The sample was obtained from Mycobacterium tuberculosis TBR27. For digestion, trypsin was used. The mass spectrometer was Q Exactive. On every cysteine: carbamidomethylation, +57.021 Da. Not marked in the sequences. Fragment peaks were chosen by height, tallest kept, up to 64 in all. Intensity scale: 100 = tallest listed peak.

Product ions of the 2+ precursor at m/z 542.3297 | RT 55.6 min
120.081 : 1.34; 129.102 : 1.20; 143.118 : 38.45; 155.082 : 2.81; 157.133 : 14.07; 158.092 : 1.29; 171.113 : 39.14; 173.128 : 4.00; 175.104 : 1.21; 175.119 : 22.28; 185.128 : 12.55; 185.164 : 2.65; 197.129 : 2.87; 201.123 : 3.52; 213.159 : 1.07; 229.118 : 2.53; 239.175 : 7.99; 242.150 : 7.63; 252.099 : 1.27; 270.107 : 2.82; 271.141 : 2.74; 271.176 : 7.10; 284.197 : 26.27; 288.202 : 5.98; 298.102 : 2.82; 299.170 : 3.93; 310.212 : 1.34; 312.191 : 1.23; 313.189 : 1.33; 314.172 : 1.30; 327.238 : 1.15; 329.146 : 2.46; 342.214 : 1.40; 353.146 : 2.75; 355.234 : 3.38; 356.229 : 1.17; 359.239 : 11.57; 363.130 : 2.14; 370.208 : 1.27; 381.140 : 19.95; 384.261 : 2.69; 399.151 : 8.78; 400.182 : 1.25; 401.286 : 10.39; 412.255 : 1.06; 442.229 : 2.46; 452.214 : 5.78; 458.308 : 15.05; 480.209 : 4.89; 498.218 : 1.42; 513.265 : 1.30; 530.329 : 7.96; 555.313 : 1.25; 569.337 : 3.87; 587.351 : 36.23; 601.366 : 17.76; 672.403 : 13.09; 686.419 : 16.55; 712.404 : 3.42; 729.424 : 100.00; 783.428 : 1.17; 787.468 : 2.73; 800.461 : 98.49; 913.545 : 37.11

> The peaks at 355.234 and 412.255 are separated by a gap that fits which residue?
The peaks are 57.021 apart, matching glycine (G) with residue mass 57.021.

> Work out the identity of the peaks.
a2: 143.118
internal-IA-CO: 157.133
y1-NH3: 158.092
b2: 171.113
y1: 175.119
internal-IA: 185.128
internal-VI-CO: 185.164
internal-VI: 213.159
internal-IAG: 242.150
internal-AGAA: 271.141
y2-NH3: 271.176
b3: 284.197
y2: 288.202
internal-IAGA: 313.189
internal-AEL: 314.172
a4: 327.238
internal-GAAE: 329.146
b4: 355.234
y3-NH3: 384.261
y3: 401.286
b5: 412.255
y4: 530.329
y5: 601.366
y6: 672.403
y7-NH3: 712.404
y7: 729.424
y8-NH3: 783.428
y8: 800.461
y9: 913.545

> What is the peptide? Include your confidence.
{"AVIAGAAELLR": "secure"}

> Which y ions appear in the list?
y1, y2, y3, y4, y5, y6, y7, y8 and y9.

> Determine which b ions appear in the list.
b2, b3, b4 and b5.

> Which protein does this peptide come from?
FkbM family methyltransferase (noeI_1, A0A655IAX2), residues 247 to 257 (not unique: other genes encoding it, 6).